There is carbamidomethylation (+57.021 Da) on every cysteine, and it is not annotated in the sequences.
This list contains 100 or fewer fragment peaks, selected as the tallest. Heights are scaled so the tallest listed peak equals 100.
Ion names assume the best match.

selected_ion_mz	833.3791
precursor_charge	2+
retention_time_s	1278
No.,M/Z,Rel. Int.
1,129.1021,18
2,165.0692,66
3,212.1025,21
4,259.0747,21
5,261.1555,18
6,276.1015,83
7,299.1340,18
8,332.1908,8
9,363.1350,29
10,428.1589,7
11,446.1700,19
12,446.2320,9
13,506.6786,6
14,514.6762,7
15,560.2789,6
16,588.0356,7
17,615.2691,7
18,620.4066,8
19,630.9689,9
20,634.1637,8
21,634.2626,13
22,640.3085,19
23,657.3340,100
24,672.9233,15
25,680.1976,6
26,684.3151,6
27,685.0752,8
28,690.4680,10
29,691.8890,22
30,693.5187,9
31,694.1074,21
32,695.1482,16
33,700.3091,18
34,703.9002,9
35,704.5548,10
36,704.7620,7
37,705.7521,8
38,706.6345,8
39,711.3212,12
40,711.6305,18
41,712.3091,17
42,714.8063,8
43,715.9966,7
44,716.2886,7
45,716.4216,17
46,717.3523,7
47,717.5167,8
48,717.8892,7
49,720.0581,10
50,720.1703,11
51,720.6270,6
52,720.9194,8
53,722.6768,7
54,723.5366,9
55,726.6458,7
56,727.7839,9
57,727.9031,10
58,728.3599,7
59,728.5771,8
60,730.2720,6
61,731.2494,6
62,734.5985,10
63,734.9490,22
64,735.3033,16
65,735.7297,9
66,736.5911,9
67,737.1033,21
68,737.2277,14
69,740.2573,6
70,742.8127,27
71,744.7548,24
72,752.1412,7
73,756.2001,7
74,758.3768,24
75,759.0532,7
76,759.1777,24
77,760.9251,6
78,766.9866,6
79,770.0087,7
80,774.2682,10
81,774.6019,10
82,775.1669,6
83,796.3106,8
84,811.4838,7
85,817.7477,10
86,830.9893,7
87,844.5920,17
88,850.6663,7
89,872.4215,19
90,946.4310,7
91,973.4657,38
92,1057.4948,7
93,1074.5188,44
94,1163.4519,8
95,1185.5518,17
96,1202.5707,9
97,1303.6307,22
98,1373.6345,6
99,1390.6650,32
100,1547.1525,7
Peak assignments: 261.1555 (y2 +NK), 332.1908 (y3 +A), 446.2320 (y4 +N), 560.2789 (y5 +N), 657.3340 (y6 +P), 758.3768 (y7 +T), 872.4215 (y8 +N), 973.4657 (y9 +T), 1074.5188 (y10 +T), 1202.5707 (y11 +Q), 1303.6307 (y12 +T), 1390.6650 (y13 +S), 276.1015 (b2 +M(+15.99)Q), 363.1350 (b3 +S), 129.1021 (y1-H2O), 640.3085 (y6-NH3), 1057.4948 (y10-NH3), 1185.5518 (y11-NH3), 1373.6345 (y13-NH3), 212.1025 (b2-CH4SO), 259.0747 (b2-NH3), 299.1340 (b3-CH4SO), 446.1700 (b4-H2O)
Ranked matches: {"M(+15.99)QSTQTTNTPNNANK": 0.99}
Explained intensity: 41%
Backbone bonds with an ion: 12 of 14
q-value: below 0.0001
From protein: Terminal nucleotidyltransferase 4B (Tent4b, Q68ED3)
Position in protein: 559-573
Species: Mus musculus
Order not shown by the fragments: M1-Q2, N14-K15

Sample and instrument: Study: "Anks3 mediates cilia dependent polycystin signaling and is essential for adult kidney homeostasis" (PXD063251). The specimen is from Mus musculus. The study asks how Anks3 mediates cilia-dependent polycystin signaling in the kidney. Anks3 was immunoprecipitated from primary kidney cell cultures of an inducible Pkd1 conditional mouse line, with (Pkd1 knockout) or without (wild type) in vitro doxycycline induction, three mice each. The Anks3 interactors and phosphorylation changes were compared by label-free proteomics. For digestion, trypsin was used. Measurements were performed with Q Exactive Plus as the instrument.